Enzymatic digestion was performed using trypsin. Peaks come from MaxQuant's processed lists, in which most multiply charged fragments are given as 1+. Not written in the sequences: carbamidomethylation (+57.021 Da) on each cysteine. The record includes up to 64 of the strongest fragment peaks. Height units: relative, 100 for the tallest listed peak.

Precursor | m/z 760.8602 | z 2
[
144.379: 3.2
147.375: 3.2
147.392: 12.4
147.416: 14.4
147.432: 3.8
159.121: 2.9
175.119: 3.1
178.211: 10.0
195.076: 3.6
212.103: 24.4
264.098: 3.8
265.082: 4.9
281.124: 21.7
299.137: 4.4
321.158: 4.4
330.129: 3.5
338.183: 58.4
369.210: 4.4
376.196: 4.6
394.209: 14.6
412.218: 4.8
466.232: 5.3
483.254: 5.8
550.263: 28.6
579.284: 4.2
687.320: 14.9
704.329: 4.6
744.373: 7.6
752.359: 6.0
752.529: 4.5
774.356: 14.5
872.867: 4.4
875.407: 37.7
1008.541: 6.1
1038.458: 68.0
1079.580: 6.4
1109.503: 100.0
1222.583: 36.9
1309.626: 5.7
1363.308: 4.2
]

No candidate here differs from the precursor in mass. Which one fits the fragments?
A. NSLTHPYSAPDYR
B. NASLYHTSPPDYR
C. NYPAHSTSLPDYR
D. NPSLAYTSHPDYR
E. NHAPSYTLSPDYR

NPSLAYTSHPDYR, labeled D.

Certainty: near certain, 99%
Interpreted peaks:
  175.119 y1
  195.076 b2-NH3
  212.103 b2
  281.124 b3-H2O
  299.137 b3
  321.158 y2-NH3
  338.183 y2
  394.209 b4-H2O
  412.218 b4
  466.232 b5-NH3
  483.254 b5
  550.263 y4
  687.320 y5
  752.359 precursor-NH3(2+)
  774.356 y6
  875.407 y7
  1038.458 y8
  1109.503 y9
  1222.583 y10
  1309.626 y11